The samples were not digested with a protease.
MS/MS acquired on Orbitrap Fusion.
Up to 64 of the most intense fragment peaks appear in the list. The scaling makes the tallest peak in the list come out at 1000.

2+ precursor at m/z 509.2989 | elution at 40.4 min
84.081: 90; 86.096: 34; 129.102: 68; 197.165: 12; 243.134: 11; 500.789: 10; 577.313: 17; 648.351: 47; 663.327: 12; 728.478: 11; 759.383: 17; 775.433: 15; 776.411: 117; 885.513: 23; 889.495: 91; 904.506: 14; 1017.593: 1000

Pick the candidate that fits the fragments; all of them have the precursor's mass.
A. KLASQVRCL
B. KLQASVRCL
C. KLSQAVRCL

Option B.

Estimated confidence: 99%
Labelled peaks: 577.313 (y(5)), 648.351 (y(6)), 776.411 (y(7)), 889.495 (y(8)), 759.383 (y(7)-NH3), 500.789 (precursor-NH3^2), 1017.593 (precursor), 84.081 (K-NH3 immonium), 86.096 (L/I immonium)